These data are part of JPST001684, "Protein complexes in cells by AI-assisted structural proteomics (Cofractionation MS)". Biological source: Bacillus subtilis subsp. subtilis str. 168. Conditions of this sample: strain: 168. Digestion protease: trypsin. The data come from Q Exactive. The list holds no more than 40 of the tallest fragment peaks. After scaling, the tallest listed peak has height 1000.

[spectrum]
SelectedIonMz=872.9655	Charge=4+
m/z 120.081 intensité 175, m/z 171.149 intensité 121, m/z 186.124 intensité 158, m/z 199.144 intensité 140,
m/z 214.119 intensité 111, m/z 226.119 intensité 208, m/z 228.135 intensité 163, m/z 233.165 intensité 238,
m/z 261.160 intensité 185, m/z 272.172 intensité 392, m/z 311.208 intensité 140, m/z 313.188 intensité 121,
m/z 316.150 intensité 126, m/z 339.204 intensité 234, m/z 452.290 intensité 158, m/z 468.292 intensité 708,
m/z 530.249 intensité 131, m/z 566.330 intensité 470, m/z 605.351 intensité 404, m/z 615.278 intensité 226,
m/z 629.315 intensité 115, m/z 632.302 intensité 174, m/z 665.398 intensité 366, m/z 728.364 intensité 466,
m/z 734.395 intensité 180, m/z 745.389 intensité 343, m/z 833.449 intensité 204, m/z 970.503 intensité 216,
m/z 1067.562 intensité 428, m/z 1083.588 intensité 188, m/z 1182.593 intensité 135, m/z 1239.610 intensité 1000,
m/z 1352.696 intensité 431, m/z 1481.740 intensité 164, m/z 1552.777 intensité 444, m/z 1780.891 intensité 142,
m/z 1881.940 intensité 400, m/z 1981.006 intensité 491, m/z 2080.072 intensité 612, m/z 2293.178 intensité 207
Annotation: F immonium (120.081); VV-28 internal (171.149); y3(2+) (186.124); VV internal (199.144); NV internal (214.119); PAG internal (226.119); LN internal (228.135); a2 (233.165); b2 (261.160); y2 (272.172); NVV internal (313.188); VTD internal (316.150); AGIP internal (339.204); PAGLL internal (452.290); y4 (468.292); PAGLLN internal (566.330); y5 (605.351); b6-17 (615.278); b6 (632.302); b7-17 (728.364); y6 (734.395); b7 (745.389); b10 (970.503); y9 (1067.562); b11 (1083.588); y10 (1182.593); y11 (1239.610); y12 (1352.696); y13 (1481.740); y14 (1552.777); y16 (1780.891); y17 (1881.940); y18 (1981.006); y19 (2080.072); y21 (2293.178)
Match: IFENAGIPAGLLNVVVTDIAEIGDSFVEHPVPR 99%
Monoisotopic mass: 3487.8351 Da; Precursor mass error: -0.6 ppm; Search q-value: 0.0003; Source protein: Benzaldehyde dehydrogenase YfmT (yfmT, O06478); Protein's organism: Bacillus subtilis; Precursor neutral mass: 3487.833 Da